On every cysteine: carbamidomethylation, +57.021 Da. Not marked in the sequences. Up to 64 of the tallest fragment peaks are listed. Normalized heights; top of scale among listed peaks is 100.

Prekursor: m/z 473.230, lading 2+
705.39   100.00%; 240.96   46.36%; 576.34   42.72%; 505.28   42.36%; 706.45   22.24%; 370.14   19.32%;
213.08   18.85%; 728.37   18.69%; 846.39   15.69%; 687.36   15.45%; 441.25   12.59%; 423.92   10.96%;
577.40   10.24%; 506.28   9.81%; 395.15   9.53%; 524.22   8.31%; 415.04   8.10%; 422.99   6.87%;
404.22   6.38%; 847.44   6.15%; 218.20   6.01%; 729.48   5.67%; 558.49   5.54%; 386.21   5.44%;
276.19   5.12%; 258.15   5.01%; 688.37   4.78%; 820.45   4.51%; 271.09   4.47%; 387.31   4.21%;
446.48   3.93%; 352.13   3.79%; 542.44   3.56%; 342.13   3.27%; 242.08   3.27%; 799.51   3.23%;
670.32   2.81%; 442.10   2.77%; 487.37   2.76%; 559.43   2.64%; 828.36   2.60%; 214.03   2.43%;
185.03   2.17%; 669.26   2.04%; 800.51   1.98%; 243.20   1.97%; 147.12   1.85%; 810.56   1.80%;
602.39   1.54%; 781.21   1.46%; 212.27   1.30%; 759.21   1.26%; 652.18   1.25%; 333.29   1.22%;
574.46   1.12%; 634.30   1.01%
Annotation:
y1	147.12
y2	276.19
y3	404.22
y4	505.28
y5	576.34
y6	705.39
y7	820.45
b2	240.96
b3	370.14
b4	441.25
b6	670.32
b7	799.51
y2-18	258.15
y3-18	386.21
y4-18	487.37
y6-18	687.36
b3-18	352.13
b5-18	524.22
a2	213.08
a3	342.13
b4+i	442.10
y4+i	506.28
y5+i	577.40
y6+i	706.45
b7+i	800.51
Likeliest peptide: [+26.0157]-VDEATQEK
Posterior probability: 60%
Competing matches: none

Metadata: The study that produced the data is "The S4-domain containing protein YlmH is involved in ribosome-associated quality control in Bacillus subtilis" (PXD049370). The sample was taken from Bacillus subtilis subsp. subtilis str. 168. Enzyme: trypsin. Analysis was carried out on Q Exactive Plus. Low-resolution MS/MS; allow 0.5 m/z on fragment masses.